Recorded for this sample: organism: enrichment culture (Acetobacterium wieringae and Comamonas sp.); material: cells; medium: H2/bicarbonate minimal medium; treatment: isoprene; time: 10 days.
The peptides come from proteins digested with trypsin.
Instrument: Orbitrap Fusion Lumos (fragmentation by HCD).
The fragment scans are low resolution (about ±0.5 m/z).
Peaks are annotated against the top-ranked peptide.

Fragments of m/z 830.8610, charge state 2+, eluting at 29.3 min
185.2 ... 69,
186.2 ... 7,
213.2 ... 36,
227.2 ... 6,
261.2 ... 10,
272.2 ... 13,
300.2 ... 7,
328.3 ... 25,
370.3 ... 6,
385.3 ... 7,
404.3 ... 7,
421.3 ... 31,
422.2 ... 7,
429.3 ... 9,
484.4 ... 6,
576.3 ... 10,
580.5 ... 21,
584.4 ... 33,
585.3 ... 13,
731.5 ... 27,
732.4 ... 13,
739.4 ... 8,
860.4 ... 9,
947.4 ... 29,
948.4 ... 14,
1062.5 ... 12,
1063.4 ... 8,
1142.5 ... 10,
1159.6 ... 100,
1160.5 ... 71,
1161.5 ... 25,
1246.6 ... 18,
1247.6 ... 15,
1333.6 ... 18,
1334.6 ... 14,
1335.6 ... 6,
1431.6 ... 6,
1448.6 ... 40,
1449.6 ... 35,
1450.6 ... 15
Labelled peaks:
- y2, 261.2
- y3, 421.3
- y4, 584.4
- y5, 731.5
- y6, 860.4
- y7, 947.4
- y8, 1062.5
- y9, 1159.6
- y9(2+), 580.5
- y10, 1246.6
- y11, 1333.6
- y12, 1448.6
- b2, 213.2
- b3, 328.3
- y3-NH3, 404.3
- y9-NH3, 1142.5
- y12-NH3, 1431.6
- b5-H2O, 484.4
- a2, 185.2
- a3, 300.2
- y3 13C, 422.2
- y4 13C, 585.3
- y5 13C, 732.4
- y7 13C, 948.4
- y8 13C, 1063.4
- y9 13C, 1160.5
- y10 13C, 1247.6
- y11 13C, 1334.6
- y12 13C, 1449.6
Rank 1: LVDSSPDSEFYC[Carbamidomethyl]NK [high, 99%]
Mods: carbamidomethylation on C12
Monoisotopic mass: 1659.7087 Da
Mass error: -0.7 ppm
Share of listed intensity explained: 86%
Bond coverage: 11 of 13
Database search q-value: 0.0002
Measured neutral mass: 1659.707 Da
Stretches of unproven order: L1-V2, N13-K14